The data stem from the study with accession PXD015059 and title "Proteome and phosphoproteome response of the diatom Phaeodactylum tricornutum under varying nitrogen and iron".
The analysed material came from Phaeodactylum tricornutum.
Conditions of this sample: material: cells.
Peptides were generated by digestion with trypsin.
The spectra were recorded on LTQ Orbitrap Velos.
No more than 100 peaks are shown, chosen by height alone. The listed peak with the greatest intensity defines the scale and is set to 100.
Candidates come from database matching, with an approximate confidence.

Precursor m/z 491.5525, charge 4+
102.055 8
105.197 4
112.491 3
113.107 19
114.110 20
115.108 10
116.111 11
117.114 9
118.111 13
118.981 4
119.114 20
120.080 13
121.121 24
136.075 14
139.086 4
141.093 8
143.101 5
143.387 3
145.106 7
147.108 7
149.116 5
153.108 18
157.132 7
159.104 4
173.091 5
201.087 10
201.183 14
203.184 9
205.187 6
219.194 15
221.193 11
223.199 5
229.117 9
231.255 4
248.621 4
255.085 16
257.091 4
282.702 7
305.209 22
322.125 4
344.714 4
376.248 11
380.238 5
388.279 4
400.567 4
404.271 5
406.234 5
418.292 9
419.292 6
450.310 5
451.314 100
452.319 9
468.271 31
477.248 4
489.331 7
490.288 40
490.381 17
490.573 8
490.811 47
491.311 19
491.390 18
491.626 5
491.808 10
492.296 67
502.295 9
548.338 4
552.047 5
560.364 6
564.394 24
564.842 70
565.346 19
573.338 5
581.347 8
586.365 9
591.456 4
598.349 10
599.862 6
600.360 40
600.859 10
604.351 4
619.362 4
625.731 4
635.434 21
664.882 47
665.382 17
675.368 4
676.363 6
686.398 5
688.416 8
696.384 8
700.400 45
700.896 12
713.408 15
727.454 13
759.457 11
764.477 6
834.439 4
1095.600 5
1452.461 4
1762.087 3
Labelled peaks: 451.314 = y1; 564.842 = b4^2; 664.882 = b6^2; 700.400 = b7^2; 600.360 = b5^2; 468.271 = b1; 564.394 = y2; 121.121 = tag reporter; 305.209 = cleaved tag; 635.434 = y3; 119.114 = tag reporter; 114.110 = tag reporter; 113.107 = tag reporter; 565.346 = b4^2 isotope; 665.382 = b6^2 isotope; 136.075 = imm. Y; 118.111 = tag reporter; 700.896 = b7^2 isotope; 116.111 = tag reporter; 600.859 = b5^2 isotope; 115.108 = tag reporter; 201.087 = internal AE; 117.114 = tag reporter; 452.319 = y1 isotope; 229.117 = internal LD; 696.384 = b3; 102.055 = imm. E; 282.702 = y2^2; 764.477 = y4; 173.091 = internal AE-CO; 619.362 = internal DK(+304.21)A
Suggested sequence: (+304.21)-YLDK(+304.21)AEAIK(+304.21)
Match probability: 99%
Molecular formula: C69[13C]21H151N20[15N]3O24
Precursor mass error: -5.5 ppm
Explained intensity: 51%
Protein's organism: Phaeodactylum tricornutum
Stretches of unproven order: L2-D3